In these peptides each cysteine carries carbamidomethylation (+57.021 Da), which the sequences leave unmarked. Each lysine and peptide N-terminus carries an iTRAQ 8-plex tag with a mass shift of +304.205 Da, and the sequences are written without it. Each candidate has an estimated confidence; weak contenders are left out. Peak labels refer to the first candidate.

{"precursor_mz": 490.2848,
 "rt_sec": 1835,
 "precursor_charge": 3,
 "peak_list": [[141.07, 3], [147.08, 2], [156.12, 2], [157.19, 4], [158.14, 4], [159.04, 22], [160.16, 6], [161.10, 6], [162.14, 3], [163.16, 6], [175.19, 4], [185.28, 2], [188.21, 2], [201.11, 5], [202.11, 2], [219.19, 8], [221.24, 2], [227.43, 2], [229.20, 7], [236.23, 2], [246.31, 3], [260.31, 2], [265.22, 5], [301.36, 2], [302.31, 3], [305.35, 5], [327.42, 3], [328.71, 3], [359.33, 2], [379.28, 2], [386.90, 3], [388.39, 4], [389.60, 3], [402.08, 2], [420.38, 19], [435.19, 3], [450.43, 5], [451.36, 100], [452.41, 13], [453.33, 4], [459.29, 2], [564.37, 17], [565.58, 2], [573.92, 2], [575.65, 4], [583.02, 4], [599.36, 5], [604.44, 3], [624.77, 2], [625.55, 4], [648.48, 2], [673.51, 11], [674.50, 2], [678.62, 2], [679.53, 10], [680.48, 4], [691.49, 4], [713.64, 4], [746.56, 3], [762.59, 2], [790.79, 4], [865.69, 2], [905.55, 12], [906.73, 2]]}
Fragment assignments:
420.38	b(1)
451.36	y(1)
452.41	y(1) isotope
564.37	y(2)
604.44	b(3)
673.51	b(4)-H2O
674.50	b(4)-H2O isotope
679.53	y(3)
680.48	y(3) isotope
691.49	b(4)
865.69	y(5)
905.55	b(6)
906.73	b(6) isotope
Ranked matches:
* DPSSVDIK (confidence 98%)
Calculated monoisotopic mass: 1467.8394 Da; Error: -4.7 ppm; Cleavages seen: 6 of 7; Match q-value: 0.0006; Neutral mass: 1467.833 Da

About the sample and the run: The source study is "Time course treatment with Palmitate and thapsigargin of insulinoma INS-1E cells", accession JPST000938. organism=Rattus rattus. Conditions of this sample: material: INS-1E insulinoma cells; strain: INS-1E. The peptides result from digestion with trypsin. Instrument = LTQ Orbitrap Velos; fragmentation = CID. Fragments were measured at unit resolution, so match them within 0.5 m/z.